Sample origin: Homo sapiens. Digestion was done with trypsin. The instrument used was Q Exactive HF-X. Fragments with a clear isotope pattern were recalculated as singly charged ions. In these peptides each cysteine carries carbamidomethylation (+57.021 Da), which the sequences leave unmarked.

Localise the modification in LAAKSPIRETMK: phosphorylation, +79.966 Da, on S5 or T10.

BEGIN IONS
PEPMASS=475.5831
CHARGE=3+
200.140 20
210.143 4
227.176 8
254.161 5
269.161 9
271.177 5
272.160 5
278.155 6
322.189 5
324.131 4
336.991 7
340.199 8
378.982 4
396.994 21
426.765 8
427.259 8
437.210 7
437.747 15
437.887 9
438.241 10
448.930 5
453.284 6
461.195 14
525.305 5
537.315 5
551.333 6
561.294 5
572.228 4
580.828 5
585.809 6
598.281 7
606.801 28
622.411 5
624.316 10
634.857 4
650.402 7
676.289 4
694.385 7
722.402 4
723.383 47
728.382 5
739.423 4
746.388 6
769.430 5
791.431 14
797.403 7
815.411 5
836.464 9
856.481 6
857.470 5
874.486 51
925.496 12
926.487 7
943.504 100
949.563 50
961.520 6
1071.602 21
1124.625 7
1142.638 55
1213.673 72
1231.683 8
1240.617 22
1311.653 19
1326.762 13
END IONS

When tested against y7++ at 437.747 and y7+ at 874.486, the placement at S5 holds and the placement at T10 does not. LAAKS(+79.97)PIRETMK, with S5 as the site.

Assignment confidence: 99%
What each peak is: 200.14 (int. AK); 271.18 (int. AAK); 278.16 (y2+); 437.75 (y7++); 437.89 (y11+++); 453.28 (b5-H3PO4+); 728.38 (int. PIRETM); 856.48 (y7-H2O+); 874.49 (y7+); 943.50 (y8-H3PO4+); 1071.60 (y9-H3PO4+); 1142.64 (y10-H3PO4+); 1213.67 (y11-H3PO4+); 1240.62 (y10+); 1311.65 (y11+)